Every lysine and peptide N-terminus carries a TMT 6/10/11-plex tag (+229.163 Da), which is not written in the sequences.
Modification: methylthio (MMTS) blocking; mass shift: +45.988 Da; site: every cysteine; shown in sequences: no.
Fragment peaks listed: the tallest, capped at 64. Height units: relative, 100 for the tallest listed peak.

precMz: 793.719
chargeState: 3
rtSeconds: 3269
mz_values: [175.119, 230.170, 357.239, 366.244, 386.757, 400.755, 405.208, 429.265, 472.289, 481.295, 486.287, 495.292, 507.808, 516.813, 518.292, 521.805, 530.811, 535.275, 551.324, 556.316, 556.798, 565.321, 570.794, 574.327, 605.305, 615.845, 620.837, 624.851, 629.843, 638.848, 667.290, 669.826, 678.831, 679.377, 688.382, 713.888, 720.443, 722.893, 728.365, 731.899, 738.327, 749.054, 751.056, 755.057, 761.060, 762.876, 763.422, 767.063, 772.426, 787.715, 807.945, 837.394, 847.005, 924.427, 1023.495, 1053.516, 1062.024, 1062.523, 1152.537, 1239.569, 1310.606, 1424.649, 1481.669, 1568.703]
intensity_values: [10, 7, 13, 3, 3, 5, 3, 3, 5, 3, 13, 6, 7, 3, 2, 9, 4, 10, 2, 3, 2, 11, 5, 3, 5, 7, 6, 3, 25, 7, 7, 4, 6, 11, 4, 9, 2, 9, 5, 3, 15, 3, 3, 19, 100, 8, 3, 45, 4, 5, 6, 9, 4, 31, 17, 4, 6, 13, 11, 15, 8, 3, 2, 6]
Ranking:
#1 KGS(+79.97)SGNASEVSVACLTER	highly likely
#2 KGSS(+79.97)GNASEVSVACLTER	less likely
Mods: phosphorylation on S3 | Calculated mass: 2378.1377 Da | Share of listed intensity explained: 68% | Cleavages seen: 14 of 17 | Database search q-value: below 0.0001 | Protein's organism: Mus musculus | Precursor neutral mass: 2378.135 Da
What each peak is for the first candidate: y1 +R = 175.119, y3 +TE = 405.208, y4 +L = 518.292, y5 +C = 667.290, y6 +A = 738.327, y7 +V = 837.394, y8 +S = 924.427, y9 +V = 1023.495, y10 +E = 1152.537, y11 +S = 1239.569, y12 +A = 1310.606, y13 +N = 1424.649, y14 +G = 1481.669, y15 +S = 1568.703, b6 2+ = 535.275, b7 2+ +A = 570.794, b9 2+ +SE = 678.831, b10 2+ +V = 728.365, b3-H3PO4 2+ = 357.239, b4-H3PO4 2+ = 400.755, b5-H3PO4 2+ = 429.265, b6-H3PO4 2+ = 486.287, b7-H3PO4 2+ = 521.805, b8-H3PO4 2+ = 565.321, b8-H2O 2+ = 605.305, b9-H3PO4 2+ = 629.843, b9-H2O 2+ = 669.826, b10-H3PO4 2+ = 679.377, b11-H3PO4 2+ = 722.893, b11-H2O 2+ = 762.876, b12-H3PO4 2+ = 772.426, b13-H3PO4 2+ = 807.945, precursor-H3PO4 3+ = 761.060, precursor-H2O 3+ = 787.715, intact tag = 230.170

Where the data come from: The analysed material came from Mus musculus. Conditions of this sample: strain: C57BL/6J; material: quadriceps muscle; extract: TiO2 phosphopeptide enrichment (acetyl-lysine flow-through); sex: female; mixed groups: young, aged, aged + Corylin, pooled reference. Cleavage enzyme: trypsin. Tandem mass spectra were obtained on Orbitrap Fusion Lumos.